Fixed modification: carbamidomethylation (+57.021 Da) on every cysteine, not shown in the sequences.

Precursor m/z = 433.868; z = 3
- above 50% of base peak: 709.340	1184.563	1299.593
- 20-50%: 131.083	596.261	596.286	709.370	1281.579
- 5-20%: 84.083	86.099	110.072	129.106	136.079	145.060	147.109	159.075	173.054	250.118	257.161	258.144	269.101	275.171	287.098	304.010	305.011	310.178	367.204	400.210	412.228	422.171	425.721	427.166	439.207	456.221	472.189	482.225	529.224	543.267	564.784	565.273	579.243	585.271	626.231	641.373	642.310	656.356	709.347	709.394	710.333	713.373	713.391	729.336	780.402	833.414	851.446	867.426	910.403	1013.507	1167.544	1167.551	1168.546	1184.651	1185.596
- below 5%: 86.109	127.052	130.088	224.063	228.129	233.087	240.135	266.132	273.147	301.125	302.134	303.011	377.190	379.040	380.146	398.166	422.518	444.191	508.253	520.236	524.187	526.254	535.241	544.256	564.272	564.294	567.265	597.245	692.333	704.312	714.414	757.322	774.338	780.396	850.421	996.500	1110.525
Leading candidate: N(+0.98)GNYHGIMHQK, near certain
Mods: deamidation on N1
Formula: C55H82N18O17S
Monoisotopic mass: 1298.5826 Da
Intensity explained: 34%
Cleavages seen: 9 of 10
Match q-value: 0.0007
Protein: phospholipase D (F7218_01090, A0A7K1NYJ6)
Neutral mass: 1298.582 Da
Order not shown by the fragments: Q10-K11
Fragment ions: y2 275.171, y3 412.228, y4 543.267, y5 656.356, y6 713.373, y7 850.421, y7++ 425.721, y8 1013.507, y9++ 564.272, y10 1184.563, b2 173.054, b3 287.098, b7 757.322, y1-NH3 130.088, y2-H2O 257.161, y2-NH3 258.144, y7-NH3 833.414, y9-NH3 1110.525, y10-NH3 1167.544, b6-H2O 626.231, a2 145.060, precursor 1299.593, HGIM internal 439.207, GNYH internal 472.189, immonium L/I 86.099, immonium H 110.072

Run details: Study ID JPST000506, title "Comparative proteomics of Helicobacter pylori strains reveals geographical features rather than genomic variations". Sample conditions: organism: Helicobacter pylori. Peptides were generated by digestion with trypsin.